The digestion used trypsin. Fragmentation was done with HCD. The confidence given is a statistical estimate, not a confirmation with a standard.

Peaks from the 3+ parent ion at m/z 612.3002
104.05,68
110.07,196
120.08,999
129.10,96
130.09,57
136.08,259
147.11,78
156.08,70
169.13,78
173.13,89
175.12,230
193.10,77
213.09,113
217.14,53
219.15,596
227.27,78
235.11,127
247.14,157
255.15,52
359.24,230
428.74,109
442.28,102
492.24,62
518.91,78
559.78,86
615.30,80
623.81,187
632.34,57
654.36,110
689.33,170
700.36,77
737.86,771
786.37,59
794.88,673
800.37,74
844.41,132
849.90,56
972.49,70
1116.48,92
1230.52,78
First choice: FVNPMQFDRPEDLAR
Assignment confidence: 99%
Also possible: none close
Formula: C81H123N23O24S
Monoisotopic mass: 1833.8832 Da
Backbone bonds with an ion: 10 of 14
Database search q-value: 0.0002
Neutral mass: 1833.879 Da
Termini: one end was not made by the enzyme
Labelled peaks: 104.05 is imm M | 120.08 is imm F | 175.12 is y1 | 219.15 is a2 | 247.14 is b2 | 359.24 is y3 | 428.74 is y7^2 | 492.24 is y12^3 | 559.78 is y9^2 | 615.30 is y10-NH3^2 | 623.81 is y10^2 | 689.33 is y11^2 | 700.36 is y6 | 737.86 is y12^2 | 786.37 is b13-H2O^2 | 794.88 is y13^2 | 844.41 is y14^2